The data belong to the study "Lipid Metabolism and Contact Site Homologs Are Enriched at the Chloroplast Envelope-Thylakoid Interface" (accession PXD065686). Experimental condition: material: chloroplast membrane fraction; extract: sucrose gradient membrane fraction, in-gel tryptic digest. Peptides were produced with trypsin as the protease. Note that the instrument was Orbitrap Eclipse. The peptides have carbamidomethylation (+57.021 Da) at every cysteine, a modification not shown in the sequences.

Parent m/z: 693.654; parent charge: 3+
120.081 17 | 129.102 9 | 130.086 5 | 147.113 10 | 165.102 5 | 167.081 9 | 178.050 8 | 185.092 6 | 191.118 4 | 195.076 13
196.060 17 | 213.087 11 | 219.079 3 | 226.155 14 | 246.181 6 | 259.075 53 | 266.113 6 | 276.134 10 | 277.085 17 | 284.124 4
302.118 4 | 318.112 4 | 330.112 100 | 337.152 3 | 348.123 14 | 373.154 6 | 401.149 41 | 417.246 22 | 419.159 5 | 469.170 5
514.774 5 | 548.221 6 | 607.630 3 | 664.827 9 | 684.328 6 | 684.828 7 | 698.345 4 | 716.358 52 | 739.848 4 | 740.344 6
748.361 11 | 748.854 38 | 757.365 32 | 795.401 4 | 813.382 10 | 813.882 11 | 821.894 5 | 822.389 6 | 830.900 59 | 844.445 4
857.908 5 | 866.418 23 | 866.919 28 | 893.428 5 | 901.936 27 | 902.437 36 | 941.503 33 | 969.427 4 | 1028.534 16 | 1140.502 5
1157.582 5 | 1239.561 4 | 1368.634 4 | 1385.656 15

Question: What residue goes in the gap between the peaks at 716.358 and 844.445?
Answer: Gap: 128.087 | Match: lysine (K) | Residue mass: 128.095

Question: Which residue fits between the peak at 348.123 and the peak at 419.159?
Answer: The gap comes to 71.036. The residue that fits is alanine (A), residue mass 71.037.

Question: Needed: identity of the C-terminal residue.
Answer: Residue: lysine (K).

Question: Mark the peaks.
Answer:
y1 147.113
y2 246.181
y4 417.246
y7 716.358
y8 844.445
y9 941.503
y10 1028.534
y10 2+ 514.774
y11 1157.582
y13 2+ 664.827
y14 1385.656
y15 2+ 757.365
y16 2+ 830.900
y17 2+ 866.418
y18 2+ 901.936
b2 277.085
b3 348.123
b4 419.159
y1-H2O 129.102
y1-NH3 130.086
y7-H2O 698.345
y14-NH3 1368.634
y14-H2O 2+ 684.328
y14-NH3 2+ 684.828
y15-H2O 2+ 748.361
y15-NH3 2+ 748.854
y16-H2O 2+ 821.894
y16-NH3 2+ 822.389
y17-NH3 2+ 857.908
y18-NH3 2+ 893.428
b2-CH4SO 213.087
b2-H2O 259.075
b3-CH4SO 284.124
b3-H2O 330.112
b4-H2O 401.149
b5-H2O 548.221
int. SP-H2O 167.081
int. SP 185.092
int. M(+15.99)A 219.079
int. PK 226.155
int. FQ 276.134
F immonium 120.081
y17 2+ isotope 866.919
y18 2+ isotope 902.437

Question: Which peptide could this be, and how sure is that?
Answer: EM(+15.99)AAFQGGNESPKPSDGNVK (almost certain, 99%)

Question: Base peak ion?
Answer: Identity of m/z 330.112: b3-H2O - the first 3 residues (EMA), charge 1+ after loss of water.

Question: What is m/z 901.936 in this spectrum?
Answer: The peak at m/z 901.936 is assigned to y18 2+, which represents the last 18 residues (AAFQGGNESPKPSDGNVK), charge 2+.

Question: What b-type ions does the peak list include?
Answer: b2, b3 and b4.